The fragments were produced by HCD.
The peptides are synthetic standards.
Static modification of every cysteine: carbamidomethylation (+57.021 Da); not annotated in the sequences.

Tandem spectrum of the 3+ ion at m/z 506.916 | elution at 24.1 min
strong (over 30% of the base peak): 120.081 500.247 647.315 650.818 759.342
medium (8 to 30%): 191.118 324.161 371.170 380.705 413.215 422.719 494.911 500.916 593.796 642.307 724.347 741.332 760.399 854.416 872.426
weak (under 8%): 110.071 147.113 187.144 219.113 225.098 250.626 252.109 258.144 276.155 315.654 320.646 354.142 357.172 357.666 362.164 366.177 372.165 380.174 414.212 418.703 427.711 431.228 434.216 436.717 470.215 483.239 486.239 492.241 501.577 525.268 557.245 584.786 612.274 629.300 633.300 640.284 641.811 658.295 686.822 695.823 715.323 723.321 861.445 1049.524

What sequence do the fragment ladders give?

The precursor sits at m/z 506.916 with charge 3+, so the neutral mass is 1517.726 Da.

y ladder as read from the C-terminus, with water plus a proton (19.018) as the base:
y1 147.113: +128.095 = K
y2 276.155: +129.042 = E
y3 413.215: +137.060 = H
y4 500.247: +87.032 = S
y5 647.315: +147.068 = F
y6 760.399: +113.084 = L/I
y7 861.445: +101.046 = T
y9 1049.524: +188.079 = a gap consistent with G + M, or S + T
Difference between MH+ and the last y ion: 469.21 = an unread stretch

b ions read from the N-terminal end; the starting point is a proton (1.007):
b2 219.113: +218.106 = a gap consistent with A + F
b4 470.215: +251.102 = a gap consistent with H + N
b5 557.245: +87.030 = S
b6 658.295: +101.050 = T
b7 759.342: +101.047 = T
b8 872.426: +113.084 = L/I

Sequence with mass gaps: (218.106 Da)(251.102 Da)STTLFSHEK. Mass does not tell L from I, so L stands for either.

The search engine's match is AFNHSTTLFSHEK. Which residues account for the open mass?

Gap 218.106 -> AF (218.106)
Gap 251.102 -> NH (251.102)
The peptide's calculated mass is 1517.726 Da.

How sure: firm
Ion assignments: 147.11 = y1 | 276.16 = y2 | 413.22 = y3 | 500.25 = y4 | 250.63 = y4^2 | 647.32 = y5 | 324.16 = y5^2 | 760.40 = y6 | 380.71 = y6^2 | 861.45 = y7 | 431.23 = y7^2 | 1049.52 = y9 | 525.27 = y9^2 | 593.80 = y10^2 | 650.82 = y11^2 | 434.22 = y11^3 | 724.35 = y12^2 | 483.24 = y12^3 | 219.11 = b2 | 470.22 = b4 | 557.25 = b5 | 658.30 = b6 | 759.34 = b7 | 380.17 = b7^2 | 872.43 = b8 | 436.72 = b8^2 | 686.82 = b12^2 | 258.14 = y2-18 | 629.30 = y5-18 | 584.79 = y10-18^2 | 641.81 = y11-18^2 | 642.31 = y11-17^2 | 640.28 = b6-18 | 320.65 = b6-18^2 | 741.33 = b7-18 | 371.17 = b7-18^2 | 854.42 = b8-18 | 427.71 = b8-18^2 | 191.12 = a2 | 500.92 = precursor-18^3 | 225.10 = internal-HS | 252.11 = internal-NH | 354.14 = internal-SHE | 372.17 = internal-FSH | 110.07 = imm. H | 120.08 = imm. F